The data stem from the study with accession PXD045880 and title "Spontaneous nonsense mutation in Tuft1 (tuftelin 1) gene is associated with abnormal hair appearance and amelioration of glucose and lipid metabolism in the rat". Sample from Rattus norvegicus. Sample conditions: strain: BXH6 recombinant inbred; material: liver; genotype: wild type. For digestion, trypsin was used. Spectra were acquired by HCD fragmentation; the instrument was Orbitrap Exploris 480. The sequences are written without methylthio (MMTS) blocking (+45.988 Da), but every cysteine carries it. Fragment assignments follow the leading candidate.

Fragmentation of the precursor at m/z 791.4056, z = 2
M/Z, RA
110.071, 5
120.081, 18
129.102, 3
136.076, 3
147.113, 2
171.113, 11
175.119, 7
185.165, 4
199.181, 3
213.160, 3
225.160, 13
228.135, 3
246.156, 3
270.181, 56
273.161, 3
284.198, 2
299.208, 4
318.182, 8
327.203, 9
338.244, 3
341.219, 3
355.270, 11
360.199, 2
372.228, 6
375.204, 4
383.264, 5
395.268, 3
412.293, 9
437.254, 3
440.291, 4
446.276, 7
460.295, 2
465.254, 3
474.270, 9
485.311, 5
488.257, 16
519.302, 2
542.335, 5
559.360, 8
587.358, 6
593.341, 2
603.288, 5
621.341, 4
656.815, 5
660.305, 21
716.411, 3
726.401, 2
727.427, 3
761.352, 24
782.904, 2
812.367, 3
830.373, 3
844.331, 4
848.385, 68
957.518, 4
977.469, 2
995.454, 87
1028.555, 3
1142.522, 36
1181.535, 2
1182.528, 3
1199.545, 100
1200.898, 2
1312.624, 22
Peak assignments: 1199.545 y11, 995.454 y9, 848.385 y8, 270.181 b3, 1142.522 y10, 761.352 y7, 1312.624 y12, 660.305 y6, 120.081 immonium F, 488.257 y4, 355.270 a4, 171.113 b2, 327.203 GVLG internal, 412.293 a5, 318.182 LGF internal, 559.360 a6, 175.119 y1, 587.358 b6, 383.264 b4, 656.815 y12(2+), 603.288 y5, 440.291 b5, 185.165 VL-CO internal, 213.160 VL internal, 246.156 y2, 716.411 b7-H2O, 830.373 y8-H2O, 1182.528 y11-H2O iso1, 1181.535 y11-H2O, 360.199 y3
Peptide matches:
- LGVLGFFSTGDQNAR - 0.99
PTMs: none; Chemical formula: C70H108N20O22; Calculated monoisotopic mass: 1580.7947 Da; Error: +1.2 ppm; Intensity explained: 82%; Precursor neutral mass: 1580.797 Da; Order taken from the database: L1-G2